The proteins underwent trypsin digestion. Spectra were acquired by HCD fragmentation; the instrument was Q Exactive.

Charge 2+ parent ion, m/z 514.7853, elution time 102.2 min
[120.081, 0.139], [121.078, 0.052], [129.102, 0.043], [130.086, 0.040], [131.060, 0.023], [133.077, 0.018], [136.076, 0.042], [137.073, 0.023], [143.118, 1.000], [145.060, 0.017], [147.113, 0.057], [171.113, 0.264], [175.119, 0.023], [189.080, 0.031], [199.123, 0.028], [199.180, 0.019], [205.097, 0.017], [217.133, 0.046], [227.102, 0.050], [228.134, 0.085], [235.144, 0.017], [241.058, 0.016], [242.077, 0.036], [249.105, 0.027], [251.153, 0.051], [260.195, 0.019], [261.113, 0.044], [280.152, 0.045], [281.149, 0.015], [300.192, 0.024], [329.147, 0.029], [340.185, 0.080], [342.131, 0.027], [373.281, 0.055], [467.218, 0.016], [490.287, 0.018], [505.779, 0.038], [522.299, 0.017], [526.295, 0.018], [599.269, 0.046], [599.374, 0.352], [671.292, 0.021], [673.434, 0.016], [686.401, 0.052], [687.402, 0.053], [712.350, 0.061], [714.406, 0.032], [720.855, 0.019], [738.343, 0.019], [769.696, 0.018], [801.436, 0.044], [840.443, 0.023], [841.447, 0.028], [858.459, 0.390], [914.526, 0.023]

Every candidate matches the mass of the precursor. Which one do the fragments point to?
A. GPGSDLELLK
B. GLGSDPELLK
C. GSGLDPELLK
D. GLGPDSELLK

Candidate B: GLGSDPELLK. b and y ion matches: 3 for A, 10 for B, 7 for C and 7 for D.

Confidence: confident, 99%
Labelled peaks:
* 129.102 = y1-H2O
* 130.086 = y1-NH3
* 143.118 = a2
* 145.060 = internal GS
* 147.113 = y1
* 171.113 = b2
* 227.102 = internal PE
* 228.134 = b3
* 260.195 = y2
* 300.192 = y5^2+
* 340.185 = internal PEL
* 342.131 = internal DPE
* 373.281 = y3
* 505.779 = precursor-H2O^2+
* 599.374 = y5
* 714.406 = y6
* 801.436 = y7
* 840.443 = y8-H2O
* 858.459 = y8